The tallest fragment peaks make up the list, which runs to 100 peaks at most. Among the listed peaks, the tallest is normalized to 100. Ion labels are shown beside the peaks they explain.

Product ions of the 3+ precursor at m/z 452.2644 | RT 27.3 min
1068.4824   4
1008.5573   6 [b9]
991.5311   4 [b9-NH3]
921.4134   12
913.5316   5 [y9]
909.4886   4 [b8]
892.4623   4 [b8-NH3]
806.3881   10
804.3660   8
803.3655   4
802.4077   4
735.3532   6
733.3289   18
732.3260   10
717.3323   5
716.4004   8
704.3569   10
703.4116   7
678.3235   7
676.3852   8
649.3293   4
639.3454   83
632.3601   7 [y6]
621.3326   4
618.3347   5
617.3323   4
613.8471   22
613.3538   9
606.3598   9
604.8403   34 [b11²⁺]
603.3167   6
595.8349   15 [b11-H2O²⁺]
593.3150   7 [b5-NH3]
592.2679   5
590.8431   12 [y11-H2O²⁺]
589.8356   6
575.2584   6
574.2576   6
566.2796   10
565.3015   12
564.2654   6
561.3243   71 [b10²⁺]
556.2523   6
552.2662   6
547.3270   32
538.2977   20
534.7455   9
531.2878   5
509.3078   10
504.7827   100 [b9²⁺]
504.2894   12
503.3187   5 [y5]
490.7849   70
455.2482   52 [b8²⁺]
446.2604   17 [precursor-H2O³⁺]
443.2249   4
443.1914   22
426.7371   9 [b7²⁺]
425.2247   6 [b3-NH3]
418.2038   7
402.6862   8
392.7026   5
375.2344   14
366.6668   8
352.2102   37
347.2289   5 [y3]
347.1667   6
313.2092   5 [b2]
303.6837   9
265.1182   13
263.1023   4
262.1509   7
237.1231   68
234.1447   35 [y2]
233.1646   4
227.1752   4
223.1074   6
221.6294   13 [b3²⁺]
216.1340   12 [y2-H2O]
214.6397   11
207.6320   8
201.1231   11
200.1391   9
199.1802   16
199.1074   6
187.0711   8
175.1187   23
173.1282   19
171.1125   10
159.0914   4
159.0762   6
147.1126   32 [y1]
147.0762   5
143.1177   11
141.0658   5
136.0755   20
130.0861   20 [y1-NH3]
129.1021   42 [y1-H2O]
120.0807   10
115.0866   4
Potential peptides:
#1 RREPALEGVLSK, 99%
Modified residues: none
Molecular formula: C58H103N19O18
Calculated mass: 1353.7728 Da
Precursor mass error: -1.1 ppm
Backbone bonds with an ion: 8 of 11
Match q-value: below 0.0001
Source protein: Oxysterol-binding protein-related protein 10 (OSBPL10, Q9BXB5)
Taxon: Homo sapiens
Observed mass: 1353.771 Da
Residues whose order the peaks leave open: P4-L6

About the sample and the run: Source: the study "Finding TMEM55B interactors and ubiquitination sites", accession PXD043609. The sample is from Homo sapiens. Sample conditions: strain: U2OS; material: cells; genotype: overexpression of TMEM55B-GFP; extract: GFP immunoprecipitation, gel bands. The digestion used trypsin. Spectra were recorded on Orbitrap Fusion Lumos using HCD fragmentation.